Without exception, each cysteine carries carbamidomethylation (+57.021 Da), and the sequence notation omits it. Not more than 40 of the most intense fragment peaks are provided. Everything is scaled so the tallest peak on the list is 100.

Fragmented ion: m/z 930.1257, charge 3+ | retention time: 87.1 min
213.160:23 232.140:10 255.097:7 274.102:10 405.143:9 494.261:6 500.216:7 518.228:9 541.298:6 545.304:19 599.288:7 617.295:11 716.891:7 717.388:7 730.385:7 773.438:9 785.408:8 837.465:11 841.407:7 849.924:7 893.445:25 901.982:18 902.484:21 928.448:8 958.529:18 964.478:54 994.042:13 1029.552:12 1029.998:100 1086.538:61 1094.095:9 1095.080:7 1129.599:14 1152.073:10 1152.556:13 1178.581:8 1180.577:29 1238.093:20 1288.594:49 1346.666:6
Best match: LVTDGMIMAASEALAASNRPEDLAEGR
Reliability: fairly confident
Molecular formula: C115H194N34O42S2
Mass error: +0.8 ppm
Matched intensity: 68%
Backbone bonds with an ion: 12 of 26
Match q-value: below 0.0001
Organism: Ectocarpus siliculosus
Precursor neutral mass: 2787.355 Da
Peak annotations:
- b2, 213.160
- y2, 232.140
- internal TDG, 274.102
- internal TDGM, 405.143
- y5, 545.304
- b6-H2O, 599.288
- b6, 617.295
- b7, 730.385
- y15^2, 785.408
- y16-NH3^2, 841.407
- y16^2, 849.924
- y17^2, 893.445
- y19^2, 964.478
- y20^2, 1029.998
- y21^2, 1086.538
- y22^2, 1152.073
- y23^2, 1180.577
- y24^2, 1238.093
- y25^2, 1288.594

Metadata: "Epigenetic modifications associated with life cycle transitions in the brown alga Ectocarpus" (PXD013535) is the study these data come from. Biological source: Ectocarpus siliculosus. The proteins underwent trypsin digestion. Instrument = Q Exactive HF-X; fragmentation = HCD.